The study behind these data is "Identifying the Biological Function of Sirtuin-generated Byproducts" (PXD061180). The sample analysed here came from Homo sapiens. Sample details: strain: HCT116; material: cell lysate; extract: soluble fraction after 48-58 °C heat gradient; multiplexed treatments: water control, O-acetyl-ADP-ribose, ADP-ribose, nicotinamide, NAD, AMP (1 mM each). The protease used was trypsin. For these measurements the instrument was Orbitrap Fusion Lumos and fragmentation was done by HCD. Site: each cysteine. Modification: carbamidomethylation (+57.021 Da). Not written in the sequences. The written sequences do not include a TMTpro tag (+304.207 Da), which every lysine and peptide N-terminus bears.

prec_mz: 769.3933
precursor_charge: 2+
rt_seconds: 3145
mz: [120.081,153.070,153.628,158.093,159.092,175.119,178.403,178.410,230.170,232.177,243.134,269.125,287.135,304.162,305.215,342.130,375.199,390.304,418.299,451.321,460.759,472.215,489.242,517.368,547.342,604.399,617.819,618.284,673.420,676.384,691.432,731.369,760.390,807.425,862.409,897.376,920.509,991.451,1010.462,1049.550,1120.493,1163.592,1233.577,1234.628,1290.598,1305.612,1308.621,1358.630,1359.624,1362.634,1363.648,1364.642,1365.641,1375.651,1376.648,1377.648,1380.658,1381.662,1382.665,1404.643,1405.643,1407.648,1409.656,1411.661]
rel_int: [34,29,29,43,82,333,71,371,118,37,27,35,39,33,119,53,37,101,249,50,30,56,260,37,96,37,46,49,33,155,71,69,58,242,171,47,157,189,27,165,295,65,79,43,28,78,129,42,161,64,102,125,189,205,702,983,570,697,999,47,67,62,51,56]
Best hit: IEEMLENAER
P(correct): 0.99
Molecular formula: C58[13C]7H109N15[15N]2O23S | Calculated mass: 1536.7778 Da | Precursor error: -3.8 ppm | Cleavages seen: 9 of 9 | Source protein: Double-strand break repair protein MRE11 (MRE11, P49959) | Protein's organism: Homo sapiens
Labelled peaks:
| m/z | ion |
|---|---|
| 175.119 | y(1) |
| 304.162 | y(2) |
| 375.199 | y(3) |
| 489.242 | y(4) |
| 618.284 | y(5) |
| 731.369 | y(6) |
| 862.409 | y(7) |
| 991.451 | y(8) |
| 1120.493 | y(9) |
| 418.299 | b(1) |
| 547.342 | b(2) |
| 676.384 | b(3) |
| 807.425 | b(4) |
| 920.509 | b(5) |
| 1049.550 | b(6) |
| 1163.592 | b(7) |
| 1234.628 | b(8) |
| 158.093 | y(1)-NH3 |
| 287.135 | y(2)-NH3 |
| 472.215 | y(4)-NH3 |
| 390.304 | a(1) |
| 760.390 | precursor-H2O²⁺ |
| 305.215 | intact tag |